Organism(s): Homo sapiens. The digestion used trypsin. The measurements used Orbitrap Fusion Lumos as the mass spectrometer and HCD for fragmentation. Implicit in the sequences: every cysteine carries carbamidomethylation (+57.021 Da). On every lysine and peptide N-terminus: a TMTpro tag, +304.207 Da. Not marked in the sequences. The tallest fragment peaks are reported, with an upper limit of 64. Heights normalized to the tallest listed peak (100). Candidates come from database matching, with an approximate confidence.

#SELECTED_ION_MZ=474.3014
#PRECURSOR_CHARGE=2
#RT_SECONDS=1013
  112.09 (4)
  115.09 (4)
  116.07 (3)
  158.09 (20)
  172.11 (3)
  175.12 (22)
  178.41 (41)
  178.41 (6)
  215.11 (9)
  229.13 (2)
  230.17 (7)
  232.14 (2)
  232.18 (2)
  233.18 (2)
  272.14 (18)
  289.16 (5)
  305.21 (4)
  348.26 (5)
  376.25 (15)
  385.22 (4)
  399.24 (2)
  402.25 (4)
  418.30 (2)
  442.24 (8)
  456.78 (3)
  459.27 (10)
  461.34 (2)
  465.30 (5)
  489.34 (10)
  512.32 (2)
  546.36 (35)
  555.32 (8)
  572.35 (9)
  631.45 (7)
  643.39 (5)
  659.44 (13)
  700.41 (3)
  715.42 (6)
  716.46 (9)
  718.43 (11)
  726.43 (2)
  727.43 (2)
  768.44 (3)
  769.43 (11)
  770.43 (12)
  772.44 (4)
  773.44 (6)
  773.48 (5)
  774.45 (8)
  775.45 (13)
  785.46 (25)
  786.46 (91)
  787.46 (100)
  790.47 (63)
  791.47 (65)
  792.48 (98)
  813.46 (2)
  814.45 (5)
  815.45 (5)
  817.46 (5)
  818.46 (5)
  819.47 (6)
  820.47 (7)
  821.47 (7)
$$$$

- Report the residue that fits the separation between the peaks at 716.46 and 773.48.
  The two peaks differ by 57.02; this matches glycine (G), residue mass 57.02.

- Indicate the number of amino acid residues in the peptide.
  Residue count: 7.

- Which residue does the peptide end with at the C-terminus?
  Residue: arginine (R).

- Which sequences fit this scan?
  ALGLGGR
P(correct): 0.99

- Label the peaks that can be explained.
  imm(R-NH3) = 112.09, y1-NH3 = 158.09, y1 = 175.12, y2-NH3 = 215.11, y2 = 232.14, y3-NH3 = 272.14, y3 = 289.16, tag ion = 305.21, a1 = 348.26, b1 = 376.25, y4-NH3 = 385.22, y4 = 402.25, y5-NH3 = 442.24, y5 = 459.27, a2 = 461.34, parent-H2O 2+ = 465.30, b2 = 489.34, b3 = 546.36, y6-NH3 = 555.32, y6 = 572.35, a4 = 631.45, b4 = 659.44, b5 = 716.46, b6 = 773.48

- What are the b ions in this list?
  b1, b2, b3, b4, b5 and b6.

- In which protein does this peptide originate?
  Interferon regulatory factor 2-binding protein 2 (IRF2BP2, Q7Z5L9), residues 202 to 208.

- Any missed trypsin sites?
  No.

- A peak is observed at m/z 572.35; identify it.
  mz=572.35; ion=y6; description=the last 6 residues (LGLGGR), charge 1+